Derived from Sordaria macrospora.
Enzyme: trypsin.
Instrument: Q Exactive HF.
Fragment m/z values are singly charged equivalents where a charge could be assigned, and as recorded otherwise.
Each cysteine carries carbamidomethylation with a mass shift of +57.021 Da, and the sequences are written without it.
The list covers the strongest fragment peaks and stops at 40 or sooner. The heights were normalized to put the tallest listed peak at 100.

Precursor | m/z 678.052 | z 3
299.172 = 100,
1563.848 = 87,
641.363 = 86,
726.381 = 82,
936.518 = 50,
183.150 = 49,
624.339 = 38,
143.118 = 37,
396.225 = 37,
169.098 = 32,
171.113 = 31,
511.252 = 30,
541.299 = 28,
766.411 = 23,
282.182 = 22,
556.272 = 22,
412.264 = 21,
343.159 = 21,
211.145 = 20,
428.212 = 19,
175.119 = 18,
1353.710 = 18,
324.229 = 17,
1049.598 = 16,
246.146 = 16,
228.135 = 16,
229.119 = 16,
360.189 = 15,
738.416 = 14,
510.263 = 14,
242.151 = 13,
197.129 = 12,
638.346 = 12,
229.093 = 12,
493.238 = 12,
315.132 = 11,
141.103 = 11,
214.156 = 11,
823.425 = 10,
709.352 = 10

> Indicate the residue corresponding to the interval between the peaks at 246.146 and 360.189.
The two peaks differ by 114.043; this matches asparagine (N), residue mass 114.043.

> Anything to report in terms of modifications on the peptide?
The answer is no.

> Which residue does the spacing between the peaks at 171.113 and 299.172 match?
The step is 128.059; glutamine (Q) has residue mass 128.059 and matches it.

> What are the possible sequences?
AVQIEGQPIILTGAPALNNL
Posterior probability: 99%

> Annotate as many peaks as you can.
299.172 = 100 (b(3)),
1563.848 = 87 (none),
641.363 = 86 (y(6)),
726.381 = 82 (b(7)),
936.518 = 50 (b(9)),
183.150 = 49 (internal PI-CO),
624.339 = 38 (y(6)-NH3),
143.118 = 37 (a(2)),
396.225 = 37 (internal GQPI),
169.098 = 32 (internal AP),
171.113 = 31 (b(2)),
511.252 = 30 (none),
541.299 = 28 (b(5)),
766.411 = 23 (none),
282.182 = 22 (internal PAL),
556.272 = 22 (none),
412.264 = 21 (none),
343.159 = 21 (y(3)-NH3),
211.145 = 20 (internal PI),
428.212 = 19 (internal QIEG),
175.119 = 18 (none),
1353.710 = 18 (none),
324.229 = 17 (internal PII),
1049.598 = 16 (b(10)),
246.146 = 16 (y(2)),
228.135 = 16 (y(2)-H2O),
229.119 = 16 (y(2)-NH3),
360.189 = 15 (y(3)),
738.416 = 14 (none),
510.263 = 14 (none),
242.151 = 13 (internal QI),
197.129 = 12 (none),
638.346 = 12 (none),
229.093 = 12 (internal NN),
493.238 = 12 (none),
315.132 = 11 (internal EGQ),
141.103 = 11 (internal AP-CO),
214.156 = 11 (internal QI-CO),
823.425 = 10 (none),
709.352 = 10 (b(7)-NH3)

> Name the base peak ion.
Identity of m/z 299.172: b(3) - the first 3 residues (AVQ), charge 1+.

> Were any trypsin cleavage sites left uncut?
None present.